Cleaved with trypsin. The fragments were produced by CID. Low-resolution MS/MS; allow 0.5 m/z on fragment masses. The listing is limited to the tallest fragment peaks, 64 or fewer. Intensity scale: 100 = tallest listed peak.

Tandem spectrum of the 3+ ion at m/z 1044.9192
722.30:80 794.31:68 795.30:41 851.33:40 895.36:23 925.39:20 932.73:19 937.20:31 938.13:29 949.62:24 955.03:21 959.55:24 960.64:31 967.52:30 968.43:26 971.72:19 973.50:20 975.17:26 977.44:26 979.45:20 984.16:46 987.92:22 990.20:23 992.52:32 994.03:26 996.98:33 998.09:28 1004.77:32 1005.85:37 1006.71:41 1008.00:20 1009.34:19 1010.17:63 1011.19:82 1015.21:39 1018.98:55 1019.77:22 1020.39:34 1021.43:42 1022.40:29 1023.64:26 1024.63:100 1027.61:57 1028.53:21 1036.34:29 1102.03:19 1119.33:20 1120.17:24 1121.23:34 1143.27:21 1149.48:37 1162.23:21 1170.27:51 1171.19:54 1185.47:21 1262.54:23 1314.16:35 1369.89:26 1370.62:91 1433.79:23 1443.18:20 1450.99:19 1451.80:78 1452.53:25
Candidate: (+57.02)-VYLFLQPKGPQALSTPTLLLTGTQLYGR [35%]
Precursor neutral mass: 3131.736 Da
Ions assigned:
794.31  y7
795.30  y7 isotope
851.33  b15++
895.36  y8
967.52  y18++
1006.71  b18++
1170.27  b21++
1369.89  b25++
1451.80  b26++